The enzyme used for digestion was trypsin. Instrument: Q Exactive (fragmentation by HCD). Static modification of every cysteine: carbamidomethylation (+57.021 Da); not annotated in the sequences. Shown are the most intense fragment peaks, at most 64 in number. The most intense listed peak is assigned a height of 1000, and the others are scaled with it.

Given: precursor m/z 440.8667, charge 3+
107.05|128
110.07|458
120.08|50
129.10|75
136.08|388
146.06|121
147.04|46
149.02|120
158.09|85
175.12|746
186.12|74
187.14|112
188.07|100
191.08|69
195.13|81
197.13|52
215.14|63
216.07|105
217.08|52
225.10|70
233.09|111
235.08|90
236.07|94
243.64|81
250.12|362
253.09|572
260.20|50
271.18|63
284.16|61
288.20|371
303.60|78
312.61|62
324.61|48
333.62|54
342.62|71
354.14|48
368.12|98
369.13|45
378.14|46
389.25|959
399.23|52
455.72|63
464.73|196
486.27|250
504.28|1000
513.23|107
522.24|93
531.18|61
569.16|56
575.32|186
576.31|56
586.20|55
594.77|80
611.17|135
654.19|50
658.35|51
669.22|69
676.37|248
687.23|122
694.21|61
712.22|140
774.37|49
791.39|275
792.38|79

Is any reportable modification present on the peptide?
None to report.

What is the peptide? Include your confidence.
  NYDHDTADTIR: 99%

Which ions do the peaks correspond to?
110.07 H immonium, 136.08 Y immonium, 158.09 y1-NH3, 175.12 y1, 186.12 y3-H2O 2+, 187.14 internal-TI-CO, 195.13 y3 2+, 197.13 internal-TI-H2O, 215.14 internal-TI, 217.08 internal-DT, 225.10 internal-DH-CO, 243.64 y4-H2O 2+, 250.12 a2, 253.09 internal-DH, 271.18 y2-NH3, 288.20 y2, 354.14 internal-HDT, 368.12 internal-DHD, 389.25 y3, 455.72 y8-H2O 2+, 464.73 y8 2+, 486.27 y4-H2O, 504.28 y4, 513.23 y9-H2O 2+, 522.24 y9 2+, 531.18 internal-YDHD, 575.32 y5, 594.77 y10-H2O 2+, 658.35 y6-H2O, 676.37 y6, 774.37 y7-NH3, 791.39 y7